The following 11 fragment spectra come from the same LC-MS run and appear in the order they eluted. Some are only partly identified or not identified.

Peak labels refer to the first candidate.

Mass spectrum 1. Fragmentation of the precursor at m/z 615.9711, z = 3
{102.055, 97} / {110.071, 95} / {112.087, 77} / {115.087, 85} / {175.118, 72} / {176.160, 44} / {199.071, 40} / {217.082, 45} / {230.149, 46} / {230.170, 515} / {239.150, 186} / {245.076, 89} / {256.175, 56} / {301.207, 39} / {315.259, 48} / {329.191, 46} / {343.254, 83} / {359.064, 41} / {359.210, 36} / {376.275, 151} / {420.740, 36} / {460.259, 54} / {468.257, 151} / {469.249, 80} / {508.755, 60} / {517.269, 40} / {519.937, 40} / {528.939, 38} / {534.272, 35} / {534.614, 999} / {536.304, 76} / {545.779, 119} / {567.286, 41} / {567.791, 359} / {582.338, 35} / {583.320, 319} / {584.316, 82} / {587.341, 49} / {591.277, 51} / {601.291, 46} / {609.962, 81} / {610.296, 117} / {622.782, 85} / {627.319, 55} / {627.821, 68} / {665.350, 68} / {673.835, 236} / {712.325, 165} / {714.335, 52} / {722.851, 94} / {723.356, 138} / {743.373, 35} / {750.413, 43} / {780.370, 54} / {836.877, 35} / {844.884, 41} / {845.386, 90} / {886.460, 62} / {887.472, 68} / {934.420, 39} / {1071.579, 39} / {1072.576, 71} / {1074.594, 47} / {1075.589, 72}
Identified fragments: 376.28 is y1 +K[TMT6plex], 536.30 is y2 +C[Carbamidomethyl], 665.35 is y3 +E, 780.37 is y4 +D, 517.27 is y6^2+ +PR, 567.79 is y7^2+ +T, 673.84 is y9^2+ +PD, 534.61 is y11^3+ +VR, 245.08 is b2 +ED, 712.33 is b6, 591.28 is b10^2+, 508.76 is y6-NH3^2+, 743.37 is y10-NH3^2+, 102.06 is a1, 217.08 is a2, 609.96 is p-H2O^3+, 610.30 is p-NH3^3+, 468.26 is int(DVRP), 567.29 is int(PDTPR), 112.09 is R-NH3 immonium, 230.17 is whole tag
Sequence: EDVRPDTPRDEC[Carbamidomethyl]K[TMT6plex] (99%)
Molecular formula: C72[13C]4H125N22[15N]O28S | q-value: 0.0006

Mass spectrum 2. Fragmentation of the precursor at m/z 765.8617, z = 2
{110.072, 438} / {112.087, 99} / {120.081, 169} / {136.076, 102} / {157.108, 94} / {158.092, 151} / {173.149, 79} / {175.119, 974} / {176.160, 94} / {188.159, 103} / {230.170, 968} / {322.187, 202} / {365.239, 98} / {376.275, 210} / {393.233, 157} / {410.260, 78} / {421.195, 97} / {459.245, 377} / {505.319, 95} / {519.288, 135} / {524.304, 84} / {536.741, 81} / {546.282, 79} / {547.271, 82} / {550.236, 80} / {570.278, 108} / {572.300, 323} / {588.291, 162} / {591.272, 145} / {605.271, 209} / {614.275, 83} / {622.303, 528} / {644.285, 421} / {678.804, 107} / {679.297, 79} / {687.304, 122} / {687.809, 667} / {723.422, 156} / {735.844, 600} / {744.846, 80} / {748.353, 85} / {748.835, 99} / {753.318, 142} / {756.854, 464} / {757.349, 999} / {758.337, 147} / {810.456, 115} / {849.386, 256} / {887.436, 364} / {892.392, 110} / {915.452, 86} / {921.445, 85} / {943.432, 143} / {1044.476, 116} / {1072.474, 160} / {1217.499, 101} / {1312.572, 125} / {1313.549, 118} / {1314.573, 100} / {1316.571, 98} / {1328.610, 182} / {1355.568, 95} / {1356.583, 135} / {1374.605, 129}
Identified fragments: 175.12 is y1 +R, 322.19 is y2 +F, 459.25 is y3 +H, 588.29 is y4 +E, 393.23 is b1 +[TMT6plex]-Y, 622.30 is b3 +ND, 943.43 is b6 +LGE[Cation:Na], 1072.47 is b7 +E, 605.27 is b8^2+ +H, 678.80 is b9^2+ +F, 157.11 is y1-H2O, 158.09 is y1-NH3, 570.28 is y4-H2O, 892.39 is y7-NH3, 365.24 is a1, 1044.48 is a7, 756.85 is p-H2O^2+, 757.35 is p-NH3^2+, 110.07 is H immonium, 112.09 is R-NH3 immonium, 120.08 is F immonium, 136.08 is Y immonium, 230.17 is whole tag
Sequence: [TMT6plex]-YNDLGEEHFR plus a sodium ion in place of a proton (+21.982 Da), site not determined (90%)
Species: Canis lupus

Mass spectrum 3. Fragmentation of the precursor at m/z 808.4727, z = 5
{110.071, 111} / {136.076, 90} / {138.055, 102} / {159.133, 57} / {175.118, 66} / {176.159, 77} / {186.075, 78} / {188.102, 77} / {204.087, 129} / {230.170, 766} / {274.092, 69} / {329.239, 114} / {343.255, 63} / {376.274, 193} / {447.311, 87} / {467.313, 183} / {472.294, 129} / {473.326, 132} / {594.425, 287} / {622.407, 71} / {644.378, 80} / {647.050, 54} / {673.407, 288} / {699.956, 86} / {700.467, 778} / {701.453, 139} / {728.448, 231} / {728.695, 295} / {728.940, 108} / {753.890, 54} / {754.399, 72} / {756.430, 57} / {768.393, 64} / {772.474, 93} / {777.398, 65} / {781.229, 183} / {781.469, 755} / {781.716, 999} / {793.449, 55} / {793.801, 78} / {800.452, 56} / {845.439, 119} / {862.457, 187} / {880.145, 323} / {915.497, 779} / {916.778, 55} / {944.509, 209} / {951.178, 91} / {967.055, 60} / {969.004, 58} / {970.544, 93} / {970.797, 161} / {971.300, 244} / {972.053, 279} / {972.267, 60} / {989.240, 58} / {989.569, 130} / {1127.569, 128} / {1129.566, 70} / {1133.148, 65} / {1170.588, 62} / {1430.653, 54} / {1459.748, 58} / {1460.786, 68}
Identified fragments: 376.27 is y1 +K[TMT6plex], 473.33 is y2 +P, 594.43 is y4^2+ +K[TMT6plex]K[TMT6plex], 700.47 is y6^2+ +PD, 467.31 is y6^3+, 343.26 is b1 +[TMT6plex]-L, 472.29 is b2 +E, 644.38 is b4 +AT, 915.50 is b7 +GVD, 1127.57 is b9 +PD, 647.05 is b12^3+ +K[TMT6plex]PK[TMT6plex], 880.15 is b19^3+, 230.17 is whole tag
Sequence: [TMT6plex]-LEATGVDPDK[TMT6plex]PK[TMT6plex]PEATGEDPDK[TMT6plex]K[TMT6plex]PK[TMT6plex] with an M+1 precursor (90%)
Molecular formula: C163[13C]24H308N36[15N]6O54 | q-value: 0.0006

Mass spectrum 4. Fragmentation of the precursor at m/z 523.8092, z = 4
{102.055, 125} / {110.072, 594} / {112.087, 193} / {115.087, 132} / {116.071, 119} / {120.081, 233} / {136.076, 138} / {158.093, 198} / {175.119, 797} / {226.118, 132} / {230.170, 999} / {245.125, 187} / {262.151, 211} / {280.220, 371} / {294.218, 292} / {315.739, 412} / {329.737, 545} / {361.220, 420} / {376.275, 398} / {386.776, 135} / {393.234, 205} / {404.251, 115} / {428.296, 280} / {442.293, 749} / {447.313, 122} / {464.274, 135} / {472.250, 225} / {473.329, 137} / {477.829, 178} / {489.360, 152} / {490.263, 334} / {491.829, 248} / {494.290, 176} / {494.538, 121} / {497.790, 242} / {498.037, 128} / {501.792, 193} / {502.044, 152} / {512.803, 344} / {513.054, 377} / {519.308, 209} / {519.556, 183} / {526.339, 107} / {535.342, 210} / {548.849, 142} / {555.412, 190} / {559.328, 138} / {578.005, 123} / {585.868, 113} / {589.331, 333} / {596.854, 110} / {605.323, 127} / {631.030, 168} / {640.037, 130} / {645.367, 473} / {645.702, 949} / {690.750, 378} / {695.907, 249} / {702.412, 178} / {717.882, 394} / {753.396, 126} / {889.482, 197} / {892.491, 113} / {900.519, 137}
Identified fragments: none
Sequence: unknown

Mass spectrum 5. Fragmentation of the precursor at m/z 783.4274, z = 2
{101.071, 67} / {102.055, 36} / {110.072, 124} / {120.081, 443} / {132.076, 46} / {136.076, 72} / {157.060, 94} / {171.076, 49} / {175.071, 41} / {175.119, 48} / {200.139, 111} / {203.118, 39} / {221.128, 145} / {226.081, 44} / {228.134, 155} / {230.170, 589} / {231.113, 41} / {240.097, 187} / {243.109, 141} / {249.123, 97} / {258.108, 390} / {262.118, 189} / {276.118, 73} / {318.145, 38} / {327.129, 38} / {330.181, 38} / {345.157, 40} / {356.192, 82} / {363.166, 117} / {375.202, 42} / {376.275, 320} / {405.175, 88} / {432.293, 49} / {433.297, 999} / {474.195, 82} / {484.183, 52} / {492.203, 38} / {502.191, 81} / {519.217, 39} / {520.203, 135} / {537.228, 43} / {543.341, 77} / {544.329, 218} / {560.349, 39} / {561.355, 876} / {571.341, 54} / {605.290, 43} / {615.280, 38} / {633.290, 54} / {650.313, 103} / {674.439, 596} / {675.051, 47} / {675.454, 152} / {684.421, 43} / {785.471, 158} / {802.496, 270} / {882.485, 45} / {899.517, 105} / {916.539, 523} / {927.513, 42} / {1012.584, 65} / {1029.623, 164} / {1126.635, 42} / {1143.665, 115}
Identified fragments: 376.28 is y1 +K[TMT6plex], 433.30 is y2 +G, 561.36 is y3 +Q, 674.44 is y4 +L, 802.50 is y5 +Q, 916.54 is y6 +N, 1029.62 is y7 +L, 1143.67 is y8 +N, 175.07 is b2 +SS, 276.12 is b3 +T, 537.23 is b5 +FN, 650.31 is b6 +L, 543.34 is y3-H2O, 544.33 is y3-NH3, 785.47 is y5-NH3, 899.52 is y6-NH3, 1126.64 is y8-NH3, 157.06 is b2-H2O, 258.11 is b3-H2O, 405.18 is b4-H2O, 519.22 is b5-H2O, 520.20 is b5-NH3, 633.29 is b6-NH3, 200.14 is int(NL-CO), 221.13 is int(TF-CO), 228.13 is int(NL), 231.11 is int(TF-H2O), 243.11 is int(NQ), 249.12 is int(TF), 262.12 is int(FN), 345.16 is int(TFN-H2O), 356.19 is int(LNQ), 363.17 is int(TFN), 375.20 is int(FNL), 101.07 is Q immonium, 120.08 is F immonium, 230.17 is whole tag
Sequence: SSTFNLNQLQGK[TMT6plex] (99%)
Molecular formula: C65[13C]4H113N18[15N]O22 | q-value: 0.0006

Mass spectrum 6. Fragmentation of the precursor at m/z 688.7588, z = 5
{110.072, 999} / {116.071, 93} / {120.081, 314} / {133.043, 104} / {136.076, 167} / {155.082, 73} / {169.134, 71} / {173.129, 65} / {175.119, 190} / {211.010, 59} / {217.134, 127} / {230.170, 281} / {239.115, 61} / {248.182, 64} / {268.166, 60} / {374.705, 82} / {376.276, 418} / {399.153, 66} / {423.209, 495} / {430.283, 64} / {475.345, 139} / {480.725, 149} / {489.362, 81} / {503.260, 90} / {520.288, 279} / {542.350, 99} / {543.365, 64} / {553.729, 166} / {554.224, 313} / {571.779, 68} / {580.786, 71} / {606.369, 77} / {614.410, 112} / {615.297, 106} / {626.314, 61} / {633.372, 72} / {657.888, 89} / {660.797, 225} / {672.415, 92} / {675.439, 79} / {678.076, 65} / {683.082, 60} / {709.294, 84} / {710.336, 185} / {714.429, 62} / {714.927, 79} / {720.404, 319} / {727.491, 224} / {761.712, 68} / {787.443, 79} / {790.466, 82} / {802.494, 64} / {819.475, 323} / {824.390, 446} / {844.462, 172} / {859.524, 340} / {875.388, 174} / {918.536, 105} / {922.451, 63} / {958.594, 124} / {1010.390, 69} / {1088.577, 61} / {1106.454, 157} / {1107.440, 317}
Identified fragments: 175.12 is y1 +R, 520.29 is y4 +PTF, 633.37 is y5 +L, 720.40 is y6 +S, 819.48 is y7 +V, 918.54 is y8 +V, 423.21 is b5^2+, 480.73 is b6^2+ +D, 580.79 is b8^2+ +VT, 660.80 is b9^2+ +C[Carbamidomethyl], 710.34 is b10^2+ +V, 824.39 is b12^2+ +LD, 922.45 is b14^2+ +PV, 503.26 is y4-NH3, 571.78 is b8-H2O^2+, 239.12 is int(HT), 110.07 is H immonium, 120.08 is F immonium, 133.04 is C(cam) immonium, 230.17 is whole tag
Sequence: [TMT6plex]-SC[Carbamidomethyl]RPN[Deamidated]DVTC[Carbamidomethyl]VLDPVHTISHTVVSLPTFR with an M+2 precursor (90%)
Molecular formula: C146[13C]4H242N41[15N]O46S2 | Species: Canis lupus

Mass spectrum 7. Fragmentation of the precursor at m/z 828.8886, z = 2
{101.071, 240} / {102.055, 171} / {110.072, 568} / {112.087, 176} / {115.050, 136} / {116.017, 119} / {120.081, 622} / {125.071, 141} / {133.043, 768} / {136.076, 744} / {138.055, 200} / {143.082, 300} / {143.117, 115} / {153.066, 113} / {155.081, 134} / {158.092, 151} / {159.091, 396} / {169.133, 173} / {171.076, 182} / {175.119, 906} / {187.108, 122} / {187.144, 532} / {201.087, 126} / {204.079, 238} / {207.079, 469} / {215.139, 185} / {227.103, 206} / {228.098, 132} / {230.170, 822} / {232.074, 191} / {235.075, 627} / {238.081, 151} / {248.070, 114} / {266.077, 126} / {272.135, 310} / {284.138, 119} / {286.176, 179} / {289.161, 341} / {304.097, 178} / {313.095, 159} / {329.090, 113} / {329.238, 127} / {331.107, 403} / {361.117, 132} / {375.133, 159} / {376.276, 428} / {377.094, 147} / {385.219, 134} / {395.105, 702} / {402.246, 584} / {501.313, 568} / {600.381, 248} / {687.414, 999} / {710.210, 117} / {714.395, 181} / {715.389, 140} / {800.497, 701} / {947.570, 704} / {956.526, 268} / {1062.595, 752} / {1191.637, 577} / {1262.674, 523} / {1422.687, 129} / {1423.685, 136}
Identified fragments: 175.12 is y1 +R, 289.16 is y2 +N, 402.25 is y3 +L, 501.31 is y4 +V, 600.38 is y5 +V, 687.41 is y6 +S, 800.50 is y7 +L, 947.57 is y8 +F, 1062.60 is y9 +D, 1191.64 is y10 +E, 1262.67 is y11 +A, 235.08 is b2 +M[Oxidation]S, 395.11 is b3 +C[Carbamidomethyl], 710.21 is b6 +AED, 158.09 is y1-NH3, 272.14 is y2-NH3, 385.22 is y3-NH3, 171.08 is b2-CH4SO, 331.11 is b3-CH4SO, 377.09 is b3-H2O, 207.08 is a2, 187.11 is int(SV), 201.09 is int(AE), 204.08 is int(C[Carbamidomethyl]A-CO), 232.07 is int(C[Carbamidomethyl]A), 248.07 is int(SC[Carbamidomethyl]), 286.18 is int(SVV), 361.12 is int(C[Carbamidomethyl]AE), 102.06 is E immonium, 112.09 is R-NH3 immonium, 120.08 is F immonium, 133.04 is C(cam) immonium
Sequence: M[Oxidation]SC[Carbamidomethyl]AEDFLSVVLNR (99%)
Molecular formula: C69H113N19O24S2 | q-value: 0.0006 | Species: Canis lupus

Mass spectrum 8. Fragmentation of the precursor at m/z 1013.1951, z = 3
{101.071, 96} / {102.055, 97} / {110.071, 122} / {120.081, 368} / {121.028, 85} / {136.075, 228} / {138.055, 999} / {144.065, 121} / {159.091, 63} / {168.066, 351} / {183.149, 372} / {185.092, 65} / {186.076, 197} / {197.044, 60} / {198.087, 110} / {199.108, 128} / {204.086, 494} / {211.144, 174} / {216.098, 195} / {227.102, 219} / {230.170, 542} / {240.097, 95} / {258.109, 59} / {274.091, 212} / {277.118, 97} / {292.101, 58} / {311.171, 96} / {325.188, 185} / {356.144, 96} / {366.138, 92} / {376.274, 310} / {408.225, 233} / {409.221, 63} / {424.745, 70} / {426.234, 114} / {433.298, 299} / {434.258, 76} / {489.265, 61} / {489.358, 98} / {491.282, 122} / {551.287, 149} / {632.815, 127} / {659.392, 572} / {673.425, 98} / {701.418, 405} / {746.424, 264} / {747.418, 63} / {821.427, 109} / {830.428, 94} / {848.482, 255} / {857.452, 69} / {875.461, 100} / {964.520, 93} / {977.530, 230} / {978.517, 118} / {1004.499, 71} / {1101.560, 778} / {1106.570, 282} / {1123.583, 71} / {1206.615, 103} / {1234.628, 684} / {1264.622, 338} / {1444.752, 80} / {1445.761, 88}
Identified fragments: 376.27 is y1 +K[TMT6plex], 433.30 is y2 +G, 659.39 is y4 +PE, 746.42 is y5 +S, 875.46 is y6 +E, 1004.50 is y7 +E, 1101.56 is y8 +P, 551.29 is y8^2+, 1264.62 is y9 +Y, 632.82 is y9^2+, 434.26 is b2 +[TMT6plex]-GF, 491.28 is b3 +G, 701.42 is b5 +PI, 848.48 is b6 +F, 977.53 is b7 +E, 1106.57 is b8 +E, 1234.63 is b9 +Q, 1444.75 is b11 +PI, 857.45 is y6-H2O, 673.43 is a5, 183.15 is int(PI-CO), 185.09 is int(SP), 198.09 is int(NT-H2O), 199.11 is int(PE-CO), 211.14 is int(PI), 216.10 is int(NT), 227.10 is int(PE), 240.10 is int(EQ-H2O), 258.11 is int(EQ), 277.12 is int(FE), 325.19 is int(PIN), 356.14 is int(PEE), 426.23 is int(PINT), 101.07 is Q immonium, 102.06 is E immonium, 120.08 is F immonium, 136.08 is Y immonium, 230.17 is whole tag, 1445.76 is b11 13C
Sequence: [TMT6plex]-GFGPIFEEQPINTIYPEESPEGK[TMT6plex] with an M+1 precursor (99%)
Molecular formula: C134[13C]8H212N28[15N]2O43 | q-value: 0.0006

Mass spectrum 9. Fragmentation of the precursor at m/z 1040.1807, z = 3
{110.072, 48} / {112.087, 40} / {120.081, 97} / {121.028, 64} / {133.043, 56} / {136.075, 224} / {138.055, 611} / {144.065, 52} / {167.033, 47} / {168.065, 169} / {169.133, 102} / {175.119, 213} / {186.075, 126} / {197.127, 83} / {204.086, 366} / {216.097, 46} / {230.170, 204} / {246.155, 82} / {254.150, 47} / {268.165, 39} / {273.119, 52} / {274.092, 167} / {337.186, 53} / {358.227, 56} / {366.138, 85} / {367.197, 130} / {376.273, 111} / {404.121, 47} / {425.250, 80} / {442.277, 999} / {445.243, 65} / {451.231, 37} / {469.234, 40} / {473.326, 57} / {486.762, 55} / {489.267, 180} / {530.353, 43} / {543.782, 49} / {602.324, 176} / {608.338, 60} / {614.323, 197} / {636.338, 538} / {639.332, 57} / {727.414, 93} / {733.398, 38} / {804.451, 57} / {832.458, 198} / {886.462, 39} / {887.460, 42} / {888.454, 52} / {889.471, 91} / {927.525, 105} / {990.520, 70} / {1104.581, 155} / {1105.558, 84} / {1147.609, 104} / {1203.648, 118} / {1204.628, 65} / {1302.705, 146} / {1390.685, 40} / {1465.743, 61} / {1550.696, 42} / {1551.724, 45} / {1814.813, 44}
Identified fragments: 175.12 is y1 +R, 246.16 is y2 +A, 442.28 is y4 +PV, 614.32 is y6 +GD, 727.41 is y7 +I, 927.53 is y9 +SL, 1147.61 is y11 +GY, 1390.69 is y13 +NE, 1814.81 is y16 +YTC[Carbamidomethyl], 358.23 is b2 +[TMT6plex]-GA, 489.27 is b3 +M, 636.34 is b4 +F, 733.40 is b5 +P, 832.46 is b6 +V, 889.47 is b7 +G, 990.52 is b8 +T, 1104.58 is b9 +N, 1203.65 is b10 +V, 1302.71 is b11 +V, 425.25 is y4-NH3, 608.34 is a4, 169.13 is int(PV-CO), 197.13 is int(PV), 216.10 is int(TN), 254.15 is int(PVG), 268.17 is int(PVA), 273.12 is int(GTN), 404.12 is int(C[Carbamidomethyl]NE), 112.09 is R-NH3 immonium, 120.08 is F immonium, 133.04 is C(cam) immonium, 136.08 is Y immonium, 230.17 is whole tag
Sequence: [TMT6plex]-GAMFPVGTNVVYTC[Carbamidomethyl]NEGYSLIGDPVAR with an M+2 precursor (50%); [TMT6plex]-GAMFPVGTNVVYTC[Carbamidomethyl]N[Deamidated]EGYSLIGDPVAR with an M+1 precursor (40%)
Deamidation and a 13C precursor both add about 1 Da.

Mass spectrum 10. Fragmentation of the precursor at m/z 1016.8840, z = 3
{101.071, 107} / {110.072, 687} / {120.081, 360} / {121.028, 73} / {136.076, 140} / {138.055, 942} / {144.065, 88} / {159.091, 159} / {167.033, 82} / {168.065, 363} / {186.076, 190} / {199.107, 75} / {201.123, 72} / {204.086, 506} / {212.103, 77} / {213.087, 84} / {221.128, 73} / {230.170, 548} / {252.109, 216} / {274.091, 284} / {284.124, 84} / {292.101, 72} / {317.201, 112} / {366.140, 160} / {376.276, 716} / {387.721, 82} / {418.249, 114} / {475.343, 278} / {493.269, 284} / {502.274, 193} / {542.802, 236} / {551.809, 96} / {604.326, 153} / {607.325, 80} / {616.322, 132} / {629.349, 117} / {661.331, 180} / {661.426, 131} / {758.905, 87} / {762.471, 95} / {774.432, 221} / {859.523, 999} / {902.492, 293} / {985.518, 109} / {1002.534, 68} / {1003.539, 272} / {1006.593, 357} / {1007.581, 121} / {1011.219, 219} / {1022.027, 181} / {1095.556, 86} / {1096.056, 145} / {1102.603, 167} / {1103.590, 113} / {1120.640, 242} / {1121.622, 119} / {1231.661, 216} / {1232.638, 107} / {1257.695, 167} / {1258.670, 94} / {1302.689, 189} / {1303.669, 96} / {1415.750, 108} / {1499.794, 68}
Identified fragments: 376.28 is y1 +K[TMT6plex], 475.34 is y2 +V, 661.43 is y3 +W, 762.47 is y4 +T, 859.52 is y5 +P, 1006.59 is y6 +F, 1120.64 is y7 +N, 1257.70 is y8 +H, 629.35 is y8^2+, 317.20 is b1 +[TMT6plex]-S, 418.25 is b2 +T, 604.33 is b3 +W, 774.43 is b5 +GL, 902.49 is b6 +Q, 1003.54 is b7 +T, 1102.60 is b8 +V, 1231.66 is b9 +E, 1302.69 is b10 +A, 1022.03 is b16^2+, 1095.56 is b17^2+ +F, 551.81 is y7-H2O^2+, 985.52 is b7-H2O, 1499.79 is b12-NH3, 199.11 is int(PT), 201.12 is int(TV), 252.11 is int(HN), 101.07 is Q immonium, 110.07 is H immonium, 120.08 is F immonium, 159.09 is W immonium, 230.17 is whole tag, 1096.06 is b17^2+ 13C
Sequence: [TMT6plex]-STWGLQTVEALTFQHNFPTWVK[TMT6plex] (99%)
Molecular formula: C138[13C]8H216N32[15N]2O37 | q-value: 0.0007 | Species: Canis lupus

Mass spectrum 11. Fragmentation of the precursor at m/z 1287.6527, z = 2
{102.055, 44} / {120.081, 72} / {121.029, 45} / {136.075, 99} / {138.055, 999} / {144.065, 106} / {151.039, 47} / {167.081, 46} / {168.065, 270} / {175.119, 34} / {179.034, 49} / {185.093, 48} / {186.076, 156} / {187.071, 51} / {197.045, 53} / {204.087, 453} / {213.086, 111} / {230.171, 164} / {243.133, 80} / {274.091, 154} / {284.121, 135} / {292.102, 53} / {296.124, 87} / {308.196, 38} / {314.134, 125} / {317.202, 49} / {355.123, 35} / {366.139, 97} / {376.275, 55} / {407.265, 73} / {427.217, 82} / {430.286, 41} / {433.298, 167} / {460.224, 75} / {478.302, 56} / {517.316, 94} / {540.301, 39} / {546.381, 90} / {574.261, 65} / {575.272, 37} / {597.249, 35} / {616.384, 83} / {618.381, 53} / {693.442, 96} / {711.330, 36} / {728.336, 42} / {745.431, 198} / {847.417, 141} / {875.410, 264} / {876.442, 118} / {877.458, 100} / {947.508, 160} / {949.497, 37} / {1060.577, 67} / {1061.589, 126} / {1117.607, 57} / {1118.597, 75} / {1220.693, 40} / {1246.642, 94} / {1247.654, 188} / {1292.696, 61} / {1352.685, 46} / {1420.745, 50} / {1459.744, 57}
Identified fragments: 317.20 is b1 +[TMT6plex]-S, 430.29 is b2 +L, 517.32 is b3 +S, 616.38 is b4 +V, 745.43 is b5 +E, 947.51 is b7 +MA, 1060.58 is b8 +L, 1117.61 is b9 +G, 1246.64 is b10 +E, 243.13 is y2-H2O, 102.06 is E immonium, 230.17 is whole tag, 1061.59 is b8 13C, 1247.65 is b10 13C
Sequence: [TMT6plex]-SLSVEMALGEPDAPSELLEGGEI with an M+2 precursor (90%)
Molecular formula: C108[13C]4H183N24[15N]O41S | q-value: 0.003

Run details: Species of origin: Canis lupus familiaris. Cerebrospinal fluid proteomes of healthy dogs, dogs with idiopathic epilepsy with or without antiepileptic medication, and dogs with seizures due to structural brain abnormalities were compared. Individual samples were TMT-labelled and multiplexed with a pooled internal standard. The sample: material: cerebrospinal fluid. Cleavage enzyme: trypsin. The measurements were made on Q Exactive Plus.